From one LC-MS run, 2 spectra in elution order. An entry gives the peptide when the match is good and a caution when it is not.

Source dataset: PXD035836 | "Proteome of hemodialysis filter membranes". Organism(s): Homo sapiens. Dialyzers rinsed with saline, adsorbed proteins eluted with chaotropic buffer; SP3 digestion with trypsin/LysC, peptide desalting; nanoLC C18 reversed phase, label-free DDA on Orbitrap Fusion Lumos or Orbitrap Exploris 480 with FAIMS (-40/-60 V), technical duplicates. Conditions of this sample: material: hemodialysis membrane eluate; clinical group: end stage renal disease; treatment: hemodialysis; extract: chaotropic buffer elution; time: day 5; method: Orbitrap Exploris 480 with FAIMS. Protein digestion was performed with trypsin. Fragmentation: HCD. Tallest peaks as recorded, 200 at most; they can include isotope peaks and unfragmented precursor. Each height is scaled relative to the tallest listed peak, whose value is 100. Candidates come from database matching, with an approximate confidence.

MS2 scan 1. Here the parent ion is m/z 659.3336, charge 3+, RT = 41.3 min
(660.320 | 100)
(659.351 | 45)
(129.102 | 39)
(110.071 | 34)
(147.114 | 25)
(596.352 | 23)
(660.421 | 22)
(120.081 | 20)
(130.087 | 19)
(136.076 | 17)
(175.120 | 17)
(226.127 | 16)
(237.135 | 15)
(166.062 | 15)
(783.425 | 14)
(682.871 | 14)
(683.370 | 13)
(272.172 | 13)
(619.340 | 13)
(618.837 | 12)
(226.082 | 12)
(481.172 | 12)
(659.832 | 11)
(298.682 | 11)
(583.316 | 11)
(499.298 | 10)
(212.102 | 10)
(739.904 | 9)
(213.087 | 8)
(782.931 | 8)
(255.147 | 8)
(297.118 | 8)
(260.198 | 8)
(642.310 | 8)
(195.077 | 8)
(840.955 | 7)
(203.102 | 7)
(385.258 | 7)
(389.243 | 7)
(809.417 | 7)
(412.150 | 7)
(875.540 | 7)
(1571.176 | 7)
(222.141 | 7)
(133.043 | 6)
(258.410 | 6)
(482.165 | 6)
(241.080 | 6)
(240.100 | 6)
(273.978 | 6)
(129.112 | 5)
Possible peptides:
#1 (pyro)-ENADSLQASLRPHADELK (75%)
#2 something unlisted (25%)
Observed mass: 1974.979 Da
Ions assigned: 147.11 is y(1); 260.20 is y(2); 389.24 is y(3); 809.42 is y(7); 583.32 is y(10)++; 618.84 is y(11)++; 682.87 is y(12)++; 782.93 is y(14)++; 226.08 is b(2); 297.12 is b(3); 412.15 is b(4); 129.10 is y(1)-H2O; 130.09 is y(1)-NH3; 481.17 is b(5)-H2O; 110.07 is Imm-H; 129.11 is Imm-R; 619.34 is y(11)++ iso1; 683.37 is y(12)++ iso1; 783.43 is y(14)++ iso1

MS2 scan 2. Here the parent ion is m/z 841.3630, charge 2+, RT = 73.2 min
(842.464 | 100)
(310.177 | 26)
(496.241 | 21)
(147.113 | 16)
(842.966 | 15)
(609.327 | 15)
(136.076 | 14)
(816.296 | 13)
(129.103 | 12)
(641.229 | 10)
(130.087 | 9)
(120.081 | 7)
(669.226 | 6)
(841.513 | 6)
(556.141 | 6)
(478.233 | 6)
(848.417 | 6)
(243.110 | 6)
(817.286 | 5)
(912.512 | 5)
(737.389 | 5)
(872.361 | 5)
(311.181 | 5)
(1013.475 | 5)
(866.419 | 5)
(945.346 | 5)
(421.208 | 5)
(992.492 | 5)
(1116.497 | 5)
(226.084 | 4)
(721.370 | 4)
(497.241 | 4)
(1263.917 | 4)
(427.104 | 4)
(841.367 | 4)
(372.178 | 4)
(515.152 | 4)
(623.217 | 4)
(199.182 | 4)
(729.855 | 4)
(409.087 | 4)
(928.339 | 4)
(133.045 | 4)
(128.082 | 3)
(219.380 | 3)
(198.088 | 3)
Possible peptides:
#1 QNC(cam)ELFEQLGEYK with an aluminium ion in place of three protons (+23.958 Da) (unlocalised) (90%)
Observed mass: 1680.711 Da
Ions assigned: 147.11 is y(1); 310.18 is y(2); 496.24 is y(4); 609.33 is y(5); 737.39 is y(6); 866.42 is y(7); 243.11 is b(2); 556.14 is b(4); 669.23 is b(5); 816.30 is b(6); 945.35 is b(7); 129.10 is y(1)-H2O; 130.09 is y(1)-NH3; 421.21 is y(3)-H2O; 478.23 is y(4)-H2O; 848.42 is y(7)-H2O; 226.08 is b(2)-NH3; 641.23 is a(5); 841.37 is prec++; 120.08 is Imm-F; 133.05 is Imm-C(cam); 136.08 is Imm-Y; 311.18 is y(2) iso1; 497.24 is y(4) iso1